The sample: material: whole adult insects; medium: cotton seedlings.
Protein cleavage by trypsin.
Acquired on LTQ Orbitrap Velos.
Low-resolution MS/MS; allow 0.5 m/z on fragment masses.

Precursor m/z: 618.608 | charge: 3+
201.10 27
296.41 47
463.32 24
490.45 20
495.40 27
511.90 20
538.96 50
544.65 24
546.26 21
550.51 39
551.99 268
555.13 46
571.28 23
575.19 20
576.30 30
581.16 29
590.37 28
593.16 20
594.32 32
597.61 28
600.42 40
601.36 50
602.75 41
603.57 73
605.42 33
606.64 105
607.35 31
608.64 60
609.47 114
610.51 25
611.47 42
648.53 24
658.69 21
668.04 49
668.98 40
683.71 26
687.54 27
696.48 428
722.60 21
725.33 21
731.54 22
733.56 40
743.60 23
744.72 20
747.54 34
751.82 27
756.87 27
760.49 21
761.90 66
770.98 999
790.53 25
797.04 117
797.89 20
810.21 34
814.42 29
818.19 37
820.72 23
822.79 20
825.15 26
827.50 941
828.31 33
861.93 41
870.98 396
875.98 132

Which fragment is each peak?
b2 at 201.10, b4 at 463.32, y15³⁺ at 551.99, y5-H2O at 609.47, y5-H2O isotope at 610.51, y13²⁺ at 696.48, y14²⁺ at 770.98, y15²⁺ at 827.50, y16²⁺ at 870.98

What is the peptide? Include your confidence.
LSIC(mmts)GEESFGTGSDHIR
Confidence: 99%
Other possibilities: none found